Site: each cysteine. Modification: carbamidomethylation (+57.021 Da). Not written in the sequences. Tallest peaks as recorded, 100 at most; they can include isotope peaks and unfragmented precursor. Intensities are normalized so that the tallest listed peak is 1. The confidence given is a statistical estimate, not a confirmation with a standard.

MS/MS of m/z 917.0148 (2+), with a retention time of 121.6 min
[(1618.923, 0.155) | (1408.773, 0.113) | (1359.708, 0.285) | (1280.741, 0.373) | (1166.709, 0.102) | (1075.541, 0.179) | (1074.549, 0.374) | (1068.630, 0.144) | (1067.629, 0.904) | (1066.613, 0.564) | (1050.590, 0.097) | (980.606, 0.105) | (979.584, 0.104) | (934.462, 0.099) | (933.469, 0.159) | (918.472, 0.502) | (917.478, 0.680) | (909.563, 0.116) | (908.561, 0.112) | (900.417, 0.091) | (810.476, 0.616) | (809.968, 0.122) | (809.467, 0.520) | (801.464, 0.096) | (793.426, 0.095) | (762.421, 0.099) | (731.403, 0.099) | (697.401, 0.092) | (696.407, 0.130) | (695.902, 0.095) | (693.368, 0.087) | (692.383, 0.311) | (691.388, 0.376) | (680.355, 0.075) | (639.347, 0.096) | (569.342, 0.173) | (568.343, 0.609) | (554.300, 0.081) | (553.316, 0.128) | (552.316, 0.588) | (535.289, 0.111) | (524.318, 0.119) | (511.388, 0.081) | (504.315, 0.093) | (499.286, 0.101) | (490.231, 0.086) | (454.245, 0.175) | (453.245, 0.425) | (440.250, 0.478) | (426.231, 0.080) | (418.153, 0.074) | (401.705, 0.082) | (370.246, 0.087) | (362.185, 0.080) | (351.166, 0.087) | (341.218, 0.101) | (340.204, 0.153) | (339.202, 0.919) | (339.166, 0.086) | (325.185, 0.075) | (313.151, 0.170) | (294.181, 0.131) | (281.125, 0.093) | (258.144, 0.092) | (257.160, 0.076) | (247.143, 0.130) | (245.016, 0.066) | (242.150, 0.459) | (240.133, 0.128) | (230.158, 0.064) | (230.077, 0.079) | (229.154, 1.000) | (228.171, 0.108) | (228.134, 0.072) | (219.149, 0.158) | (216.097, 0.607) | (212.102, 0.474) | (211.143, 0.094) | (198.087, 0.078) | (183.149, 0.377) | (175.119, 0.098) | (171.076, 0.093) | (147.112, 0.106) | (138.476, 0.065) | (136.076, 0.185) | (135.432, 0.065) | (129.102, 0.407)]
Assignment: SQPLQNVSAVLQKPNPL
Certainty: near certain
PTMs: none | Chemical formula: C81H137N23O25 | Calculated monoisotopic mass: 1832.0156 Da | Error: -0.3 ppm | Termini: one end was not made by the enzyme
Interpreted peaks: 229.154 y2, 339.202 internal QPL, 568.343 y5, 216.097 b2, 552.316 internal PLQNV, 1066.613 y10, 809.467 y15^2, 440.250 y4, 453.245 internal PLQN, 454.245 internal PLQN 13C, 569.342 y5 13C, 313.151 b3, 340.204 internal QPL 13C, 696.407 y6, 240.133 internal VSA-H2O, 553.316 internal PLQNV 13C, 809.968 y15^2 13C, 909.563 y8 13C, 908.561 y8, 979.584 y9, 341.218 internal VLQ, 639.347 internal PLQNVS, 695.902 y13-NH3^2, 211.143 y2-H2O, 258.144 internal VSA, 697.401 b13^2, 370.246 internal LQK, 554.300 b5, 426.231 b4, 198.087 b2-H2O, 325.185 y3-H2O, 230.158 y2 13C

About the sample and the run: Origin (species): Mus musculus. Experimental condition: strain: Pkd1 flox/flox; Pax8rtTA; TetOCre; material: primary kidney cell culture; extract: anti-Anks3 immunoprecipitate, 75 kDa gel band. The enzyme used for digestion was trypsin. The peptides were measured on Q Exactive Plus.